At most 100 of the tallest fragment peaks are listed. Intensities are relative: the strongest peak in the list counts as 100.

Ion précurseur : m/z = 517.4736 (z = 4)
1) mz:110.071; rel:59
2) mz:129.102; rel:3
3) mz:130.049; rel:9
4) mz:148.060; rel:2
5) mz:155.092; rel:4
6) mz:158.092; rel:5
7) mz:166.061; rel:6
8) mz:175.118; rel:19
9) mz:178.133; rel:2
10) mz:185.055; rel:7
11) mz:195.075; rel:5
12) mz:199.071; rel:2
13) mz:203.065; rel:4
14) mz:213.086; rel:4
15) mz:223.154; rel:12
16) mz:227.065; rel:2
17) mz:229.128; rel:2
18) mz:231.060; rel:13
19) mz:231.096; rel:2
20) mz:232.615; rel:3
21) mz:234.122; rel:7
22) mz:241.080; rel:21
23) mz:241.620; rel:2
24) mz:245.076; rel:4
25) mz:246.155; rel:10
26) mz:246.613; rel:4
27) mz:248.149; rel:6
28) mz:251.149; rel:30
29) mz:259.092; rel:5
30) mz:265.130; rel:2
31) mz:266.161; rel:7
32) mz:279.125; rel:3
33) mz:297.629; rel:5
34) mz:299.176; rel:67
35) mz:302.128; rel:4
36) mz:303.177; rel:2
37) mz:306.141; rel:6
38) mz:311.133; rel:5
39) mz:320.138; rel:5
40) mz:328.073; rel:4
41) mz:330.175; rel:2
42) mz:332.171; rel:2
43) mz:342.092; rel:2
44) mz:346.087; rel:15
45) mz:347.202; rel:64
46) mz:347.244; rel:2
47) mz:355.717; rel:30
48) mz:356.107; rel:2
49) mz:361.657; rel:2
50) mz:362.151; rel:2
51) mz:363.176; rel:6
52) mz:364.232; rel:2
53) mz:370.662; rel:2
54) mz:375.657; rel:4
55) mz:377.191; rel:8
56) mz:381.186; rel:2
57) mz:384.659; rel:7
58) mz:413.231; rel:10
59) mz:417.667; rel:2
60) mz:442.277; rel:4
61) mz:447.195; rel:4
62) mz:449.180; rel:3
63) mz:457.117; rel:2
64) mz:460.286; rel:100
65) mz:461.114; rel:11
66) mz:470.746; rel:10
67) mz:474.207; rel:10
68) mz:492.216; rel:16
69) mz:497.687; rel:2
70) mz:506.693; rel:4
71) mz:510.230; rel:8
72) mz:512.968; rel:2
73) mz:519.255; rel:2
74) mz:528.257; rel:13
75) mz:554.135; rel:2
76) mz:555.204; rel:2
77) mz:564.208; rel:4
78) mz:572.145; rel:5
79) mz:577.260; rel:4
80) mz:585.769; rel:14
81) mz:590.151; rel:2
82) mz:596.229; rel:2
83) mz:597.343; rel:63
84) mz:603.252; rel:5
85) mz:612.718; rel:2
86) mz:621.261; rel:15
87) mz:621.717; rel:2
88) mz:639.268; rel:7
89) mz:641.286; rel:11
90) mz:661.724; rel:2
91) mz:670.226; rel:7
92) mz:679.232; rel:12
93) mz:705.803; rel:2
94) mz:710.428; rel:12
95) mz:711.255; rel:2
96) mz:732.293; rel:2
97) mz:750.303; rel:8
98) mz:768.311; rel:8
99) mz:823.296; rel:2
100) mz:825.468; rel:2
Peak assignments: 175.118 y1, 246.155 y2, 347.202 y3, 460.286 y4, 597.343 y5, 299.176 y5^2+, 710.428 y6, 355.717 y6^2+, 413.231 y7^2+, 470.746 y8^2+, 528.257 y9^2+, 585.769 y10^2+, 266.161 b2, 381.186 b3, 510.230 b4, 639.268 b5, 320.138 b5^2+, 768.311 b6, 384.659 b6^2+, 449.180 b7^2+, 506.693 b8^2+, 564.208 b9^2+, 621.717 b10^2+, 679.232 b11^2+, 158.092 y1-17, 229.128 y2-17, 330.175 y3-17, 442.277 y4-18, 519.255 y9-18^2+, 577.260 y10-17^2+, 641.286 y11-18^2+, 705.803 y12-18^2+, 248.149 b2-18, 363.176 b3-18, 492.216 b4-18, 246.613 b4-18^2+, 621.261 b5-18, 311.133 b5-18^2+, 750.303 b6-18, 375.657 b6-18^2+, 497.687 b8-18^2+, 555.204 b9-18^2+, 612.718 b10-18^2+, 670.226 b11-18^2+, 512.968 parent-18^4+, 203.065 int. DD-28, 223.154 int. IH-28, 227.065 int. DE-18, 231.060 int. DD, 231.096 int. EE-28, 241.080 int. EE-18, 245.076 int. DE, 251.149 int. IH, 259.092 int. EE, 346.087 int. DDD, 364.232 int. IHI, 461.114 int. DDDD, 110.071 immonium H
ID: HKDEEEEDDDDIHITAR
How sure: near certain
Mods: none | Formula: C83H127N25O37 | Precursor mass error: -8.3 ppm | Matched intensity: 84% | Cleavages seen: 15 of 16

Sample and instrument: Source species: Homo sapiens. The digesting enzyme was trypsin. Fragment ions were generated by HCD.